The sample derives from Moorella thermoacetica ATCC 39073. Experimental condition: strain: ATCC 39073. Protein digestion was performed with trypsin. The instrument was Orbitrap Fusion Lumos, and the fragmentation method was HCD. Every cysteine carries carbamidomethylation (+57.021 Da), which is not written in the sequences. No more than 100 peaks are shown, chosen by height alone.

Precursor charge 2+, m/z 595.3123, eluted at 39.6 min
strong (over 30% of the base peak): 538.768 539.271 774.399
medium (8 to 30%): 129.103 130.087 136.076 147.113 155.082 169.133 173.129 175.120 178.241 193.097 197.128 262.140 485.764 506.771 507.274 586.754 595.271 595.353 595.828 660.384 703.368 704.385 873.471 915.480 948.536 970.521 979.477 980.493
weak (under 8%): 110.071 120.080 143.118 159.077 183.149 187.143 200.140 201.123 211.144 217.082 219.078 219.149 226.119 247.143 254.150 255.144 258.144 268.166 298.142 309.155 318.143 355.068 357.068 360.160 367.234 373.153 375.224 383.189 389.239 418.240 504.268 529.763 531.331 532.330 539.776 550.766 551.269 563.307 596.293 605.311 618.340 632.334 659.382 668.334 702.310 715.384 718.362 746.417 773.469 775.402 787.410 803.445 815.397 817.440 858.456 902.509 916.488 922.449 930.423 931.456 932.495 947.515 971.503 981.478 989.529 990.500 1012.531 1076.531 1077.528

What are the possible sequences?
IPGAM(+15.99)VTELDK
Assignment confidence: 99%

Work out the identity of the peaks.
[(129.103, "y1-H2O"), (130.087, "y1-NH3"), (147.113, "y1"), (183.149, "a2"), (211.144, "b2"), (226.119, "internal PGA"), (262.140, "y2"), (268.166, "b3"), (373.153, "internal PGAM(+15.99)"), (375.224, "y3"), (504.268, "y4"), (506.771, "y10-CH4SO 2+"), (507.274, "y10-CH4SO 2+ M+1"), (529.763, "y10-H2O 2+"), (538.768, "y10 2+"), (539.271, "y10 2+ M+1"), (539.776, "y10 2+ M+2"), (563.307, "p-CH4SO 2+"), (605.311, "y5"), (704.385, "y6"), (815.397, "b8"), (858.456, "y8-CH4SO"), (915.480, "y9-CH4SO"), (916.488, "y9-CH4SO M+1"), (922.449, "y8"), (979.477, "y9"), (1012.531, "y10-CH4SO"), (1076.531, "y10"), (1077.528, "y10 M+1")]
Probable co-eluting peptide: GYPVAAQDLEK (2+), giving b3 318.143, y3 389.239, y7 774.399, y8 873.471, y9 970.521